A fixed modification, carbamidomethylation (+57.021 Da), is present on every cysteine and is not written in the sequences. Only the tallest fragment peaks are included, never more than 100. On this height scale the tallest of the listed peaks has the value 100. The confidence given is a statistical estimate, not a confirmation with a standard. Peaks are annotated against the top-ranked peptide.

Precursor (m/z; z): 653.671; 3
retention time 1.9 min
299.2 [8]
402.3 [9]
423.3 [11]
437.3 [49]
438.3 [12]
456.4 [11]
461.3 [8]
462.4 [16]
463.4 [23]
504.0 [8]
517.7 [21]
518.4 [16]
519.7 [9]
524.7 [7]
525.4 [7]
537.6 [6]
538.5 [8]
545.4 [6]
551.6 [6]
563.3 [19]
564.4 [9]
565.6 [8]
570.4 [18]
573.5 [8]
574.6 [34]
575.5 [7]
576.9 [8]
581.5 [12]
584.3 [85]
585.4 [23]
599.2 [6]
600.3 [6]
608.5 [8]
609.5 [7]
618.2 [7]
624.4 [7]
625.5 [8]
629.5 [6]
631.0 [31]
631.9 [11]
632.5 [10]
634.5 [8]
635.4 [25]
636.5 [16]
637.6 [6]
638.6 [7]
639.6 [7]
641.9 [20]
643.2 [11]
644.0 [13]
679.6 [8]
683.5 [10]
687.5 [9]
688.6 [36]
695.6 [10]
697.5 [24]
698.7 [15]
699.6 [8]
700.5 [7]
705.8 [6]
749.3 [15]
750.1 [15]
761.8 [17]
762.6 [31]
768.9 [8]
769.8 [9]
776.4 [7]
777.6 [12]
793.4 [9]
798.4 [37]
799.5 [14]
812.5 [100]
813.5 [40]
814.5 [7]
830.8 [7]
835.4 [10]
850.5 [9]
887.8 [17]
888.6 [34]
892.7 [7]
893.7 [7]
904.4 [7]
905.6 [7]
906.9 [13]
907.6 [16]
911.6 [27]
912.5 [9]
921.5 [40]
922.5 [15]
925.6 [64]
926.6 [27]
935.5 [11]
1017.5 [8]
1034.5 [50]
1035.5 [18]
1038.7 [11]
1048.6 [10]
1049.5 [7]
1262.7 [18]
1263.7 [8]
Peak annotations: 299.2 b3; 437.3 y3; 438.3 y3 isotope; 461.3 b8++; 462.4 b4; 463.4 y7++; 563.3 b5; 564.4 b5 isotope; 574.6 b10++; 584.3 y4; 585.4 y4 isotope; 688.6 b12++; 697.5 y5; 776.4 b7-NH3; 793.4 b7; 812.5 y6; 813.5 y6 isotope; 835.4 b14++; 904.4 b8-NH3; 906.9 b15++; 921.5 b8; 922.5 b8 isotope; 925.6 y7; 926.6 y7 isotope; 1034.5 b9; 1035.5 b9 isotope; 1038.7 y8; 1262.7 b11; 1263.7 b11 isotope
First choice: ALNYTTEQILDLFFE(+14.02)K (fairly confident, 90%)
Explained intensity: 49% | Backbone bonds with an ion: 12 of 15 | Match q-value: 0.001 | Precursor neutral mass: 1957.991 Da | Order not fixed by the main ion series: A1-N3, T6-E7

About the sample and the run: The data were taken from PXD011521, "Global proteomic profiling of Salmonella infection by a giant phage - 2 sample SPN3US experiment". Digestion was done with trypsin. The spectra were recorded on LTQ Orbitrap Velos. Fragment tolerance: 0.5 m/z.